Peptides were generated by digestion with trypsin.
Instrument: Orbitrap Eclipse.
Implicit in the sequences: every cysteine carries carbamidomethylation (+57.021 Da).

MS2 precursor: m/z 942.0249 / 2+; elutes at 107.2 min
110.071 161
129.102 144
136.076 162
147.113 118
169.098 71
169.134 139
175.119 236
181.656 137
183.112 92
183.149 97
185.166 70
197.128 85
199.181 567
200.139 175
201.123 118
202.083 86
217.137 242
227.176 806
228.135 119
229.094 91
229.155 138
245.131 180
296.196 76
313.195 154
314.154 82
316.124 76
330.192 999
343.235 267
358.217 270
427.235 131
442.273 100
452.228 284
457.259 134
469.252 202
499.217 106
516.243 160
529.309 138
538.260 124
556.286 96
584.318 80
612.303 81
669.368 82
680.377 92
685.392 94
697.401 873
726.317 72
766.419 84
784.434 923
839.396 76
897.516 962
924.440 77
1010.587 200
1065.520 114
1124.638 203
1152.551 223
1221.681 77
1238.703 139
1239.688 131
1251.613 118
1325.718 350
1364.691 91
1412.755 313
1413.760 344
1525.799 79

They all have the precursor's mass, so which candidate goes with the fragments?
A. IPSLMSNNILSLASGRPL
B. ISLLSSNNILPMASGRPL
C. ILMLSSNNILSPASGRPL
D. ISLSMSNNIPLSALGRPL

Final answer: C, ILMLSSNNILSPASGRPL. Totals of matched b and y ions: 3 for A, 4 for B, 13 for C and 3 for D.

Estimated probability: 99%
Peak labels: 229.155: y2, 442.273: y4, 529.309: y5, 697.401: y7, 784.434: y8, 897.516: y9, 1010.587: y10, 1124.638: y11, 1238.703: y12, 1325.718: y13, 1412.755: y14, 227.176: b2, 358.217: b3, 680.377: y7-NH3, 766.419: y8-H2O, 199.181: a2, 169.098: int(PA), 183.112: int(LS-H2O), 200.139: int(NI-CO), 201.123: int(LS), 202.083: int(SN), 217.137: int(LM-CO), 228.135: int(NI), 229.094: int(NN), 245.131: int(LM), 316.124: int(SNN), 469.252: int(PASGR), 1413.760: y14 M+1